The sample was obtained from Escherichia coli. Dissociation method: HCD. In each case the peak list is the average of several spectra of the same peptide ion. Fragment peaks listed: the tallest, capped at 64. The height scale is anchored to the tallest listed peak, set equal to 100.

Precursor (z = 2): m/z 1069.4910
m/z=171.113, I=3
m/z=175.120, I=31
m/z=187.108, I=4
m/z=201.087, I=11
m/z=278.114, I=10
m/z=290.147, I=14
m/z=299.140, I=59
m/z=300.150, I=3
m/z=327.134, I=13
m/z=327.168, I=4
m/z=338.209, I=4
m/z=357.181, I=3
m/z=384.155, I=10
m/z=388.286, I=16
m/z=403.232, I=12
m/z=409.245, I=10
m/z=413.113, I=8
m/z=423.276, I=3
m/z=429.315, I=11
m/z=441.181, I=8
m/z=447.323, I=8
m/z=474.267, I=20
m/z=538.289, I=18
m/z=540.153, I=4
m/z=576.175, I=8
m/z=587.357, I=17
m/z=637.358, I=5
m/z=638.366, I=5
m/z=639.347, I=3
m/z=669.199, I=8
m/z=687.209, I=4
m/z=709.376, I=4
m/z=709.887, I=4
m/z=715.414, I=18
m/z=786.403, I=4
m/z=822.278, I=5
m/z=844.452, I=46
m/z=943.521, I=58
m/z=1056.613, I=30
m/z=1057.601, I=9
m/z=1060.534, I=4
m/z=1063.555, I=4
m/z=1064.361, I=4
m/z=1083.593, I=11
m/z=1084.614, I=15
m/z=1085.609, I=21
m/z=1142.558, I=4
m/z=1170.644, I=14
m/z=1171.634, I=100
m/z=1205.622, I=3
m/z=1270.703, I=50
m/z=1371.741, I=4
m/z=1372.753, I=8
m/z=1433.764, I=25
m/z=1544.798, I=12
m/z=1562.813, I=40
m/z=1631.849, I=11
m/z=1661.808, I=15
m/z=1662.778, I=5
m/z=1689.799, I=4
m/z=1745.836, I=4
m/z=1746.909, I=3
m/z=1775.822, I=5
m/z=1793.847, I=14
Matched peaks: 175.120 -> y1 +R; 290.147 -> y2 +D; 403.232 -> y3 +I; 474.267 -> y4 +A; 587.357 -> y5 +L; 715.414 -> y6 +Q; 844.452 -> y7 +E; 943.521 -> y8 +V; 1056.613 -> y9 +I; 1171.634 -> y10 +D; 1270.703 -> y11 +V; 1433.764 -> y12 +Y; 1562.813 -> y13 +E; 327.134 -> b2 +YY; 384.155 -> b3 +G; 441.181 -> b4 +G; 576.175 -> b5 +C[+31.9898]; 1544.798 -> y13-H2O; 1793.847 -> y16-H2O; 687.209 -> b6-H2O; 1064.361 -> b9-H2O; 299.140 -> a2; 278.114 -> int. YGG; 357.181 -> int. VEQ; 413.113 -> int. YGGC[+31.9898]; 1057.601 -> y9 iso1
Assignment: YYGGC[+31.9898]EYVDIVEQLAIDR (confident, 99%)
PTMs: dioxidation on C5
Cleavages seen: 16 of 17
Order taken from the database: none